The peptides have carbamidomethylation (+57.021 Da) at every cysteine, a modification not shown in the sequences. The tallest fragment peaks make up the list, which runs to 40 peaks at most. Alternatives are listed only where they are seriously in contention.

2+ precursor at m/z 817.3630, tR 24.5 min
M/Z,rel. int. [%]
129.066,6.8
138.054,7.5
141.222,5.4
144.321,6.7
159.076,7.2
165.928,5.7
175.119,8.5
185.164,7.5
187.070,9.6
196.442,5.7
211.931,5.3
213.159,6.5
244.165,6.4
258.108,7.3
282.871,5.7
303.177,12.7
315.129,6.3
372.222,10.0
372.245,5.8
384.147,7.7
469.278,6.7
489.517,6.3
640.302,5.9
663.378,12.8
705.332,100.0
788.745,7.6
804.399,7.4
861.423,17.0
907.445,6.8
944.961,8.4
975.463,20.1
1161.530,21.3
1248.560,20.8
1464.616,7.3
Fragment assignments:
175.12: y1
303.18: y3
705.33: y7
804.40: y8
861.42: y9
975.46: y10
1161.53: y12
1248.56: y13
187.07: b2
258.11: b3
315.13: b4
159.08: a2
129.07: int(AG)
Suggested sequence: GEAGASGENGVPGTM(ox)GAR
P(correct): 98%
Modifications: oxidation on M15
Precursor mass error: -2.9 ppm
Bonds covered: 11 of 17
Protein: Collagen, type I, alpha 1b (COL1A1, A0A671YFV1)
Protein positions: 271-288
Organism: Sparus aurata

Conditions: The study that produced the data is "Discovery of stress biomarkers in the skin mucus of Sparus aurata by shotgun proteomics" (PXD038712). The sample comes from Sparus aurata. Cleavage enzyme: trypsin. MS used: Q Exactive.